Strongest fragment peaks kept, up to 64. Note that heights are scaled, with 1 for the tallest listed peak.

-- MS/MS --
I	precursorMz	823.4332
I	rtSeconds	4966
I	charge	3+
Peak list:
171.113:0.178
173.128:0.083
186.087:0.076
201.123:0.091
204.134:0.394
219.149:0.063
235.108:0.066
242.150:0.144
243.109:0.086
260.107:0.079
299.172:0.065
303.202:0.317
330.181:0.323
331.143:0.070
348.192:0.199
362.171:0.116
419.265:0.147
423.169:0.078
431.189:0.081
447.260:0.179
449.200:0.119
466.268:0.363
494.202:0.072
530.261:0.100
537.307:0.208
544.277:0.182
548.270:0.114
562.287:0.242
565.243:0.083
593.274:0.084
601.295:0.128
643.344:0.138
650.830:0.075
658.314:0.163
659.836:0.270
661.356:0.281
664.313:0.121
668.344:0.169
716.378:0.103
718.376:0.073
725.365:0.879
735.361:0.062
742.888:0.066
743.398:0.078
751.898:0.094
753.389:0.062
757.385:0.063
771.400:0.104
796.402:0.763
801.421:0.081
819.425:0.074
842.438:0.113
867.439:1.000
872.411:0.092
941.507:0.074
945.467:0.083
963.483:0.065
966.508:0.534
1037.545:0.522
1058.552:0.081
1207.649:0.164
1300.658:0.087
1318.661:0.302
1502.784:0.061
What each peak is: 171.113: internal LG, 173.128: a2, 186.087: internal GQ, 201.123: b2, 204.134: y2, 235.108: internal SF, 242.150: internal GLA, 243.109: internal GQG, 260.107: internal AGM, 299.172: internal LGQ, 303.202: y3, 330.181: b3-H2O, 331.143: internal AAGM, 348.192: b3, 362.171: internal FVD, 419.265: a4, 423.169: internal GMAY, 447.260: b4, 449.200: internal SFVD, 466.268: y4, 537.307: y5, 544.277: b5-H2O, 562.287: b5, 643.344: b6-H2O, 661.356: b6, 668.344: y6, 718.376: b7, 725.365: y7, 796.402: y8, 801.421: b8-H2O, 819.425: b8, 867.439: y9, 945.467: b10-H2O, 963.483: b10, 966.508: y10, 1037.545: y11, 1058.552: b11-H2O, 1207.649: y13, 1300.658: b14-H2O, 1318.661: b14, 1502.784: b16
Ranking:
  LSFVDVGTGSLGQGLAVAAGMAYVGK - secure, 99%
Chemical formula: C110H178N28O34S; Mass error: -0.1 ppm; Explained intensity: 80%; Backbone bonds with an ion: 20 of 25; Protein: transketolase (PSYICH_LOCUS14143, A0A9P0DD90); Location: 111-136; Precursor neutral mass: 2467.278 Da

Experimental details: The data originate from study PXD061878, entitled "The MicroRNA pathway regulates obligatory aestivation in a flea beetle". The sample was prepared from Psylliodes chrysocephalus. Proteolysis: trypsin. The measurements used Q Exactive as the mass spectrometer and HCD for fragmentation.